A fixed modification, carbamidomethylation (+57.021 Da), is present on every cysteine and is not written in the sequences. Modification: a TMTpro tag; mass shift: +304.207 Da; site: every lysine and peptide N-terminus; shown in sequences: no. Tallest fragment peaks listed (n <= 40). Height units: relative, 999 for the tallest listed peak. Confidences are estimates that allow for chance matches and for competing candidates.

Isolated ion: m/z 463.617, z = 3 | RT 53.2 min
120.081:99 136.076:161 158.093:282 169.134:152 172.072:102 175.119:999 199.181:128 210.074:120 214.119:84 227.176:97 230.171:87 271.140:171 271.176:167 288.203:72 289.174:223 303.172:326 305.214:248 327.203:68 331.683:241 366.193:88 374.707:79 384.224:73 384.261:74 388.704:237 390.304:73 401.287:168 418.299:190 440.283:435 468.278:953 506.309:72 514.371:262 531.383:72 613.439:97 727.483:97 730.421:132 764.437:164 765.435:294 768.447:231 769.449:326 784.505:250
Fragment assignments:
* 136.076 = Y immonium
* 158.093 = y1-NH3
* 172.072 = internal GN
* 175.119 = y1
* 199.181 = internal IL-CO
* 214.119 = internal NV
* 227.176 = internal IL
* 271.140 = internal GNV
* 271.176 = y2-NH3
* 288.203 = y2
* 303.172 = b2++
* 305.214 = cleaved tag
* 327.203 = internal NVI
* 331.683 = b3++
* 384.224 = internal GNVI
* 384.261 = y3-NH3
* 388.704 = b4++
* 401.287 = y3
* 440.283 = a1
* 468.278 = b1
* 514.371 = y4
* 613.439 = y5
* 727.483 = y6
* 784.505 = y7
Suggested sequence: YHGNVILLR
Match confidence: 0.99
Other candidates: none
Modified residues: only the fixed ones | Formula: C58[13C]7H106N16[15N]2O15 | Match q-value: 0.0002 | Neutral mass: 1387.829 Da

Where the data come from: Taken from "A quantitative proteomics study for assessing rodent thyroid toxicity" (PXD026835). Biological source: Rattus norvegicus. Experimental condition: strain: Wistar (RjHan:WI), male; material: liver; fraction: 1. Protease for the digest: trypsin. Fragmentation was carried out by HCD, with Q Exactive HF as the instrument.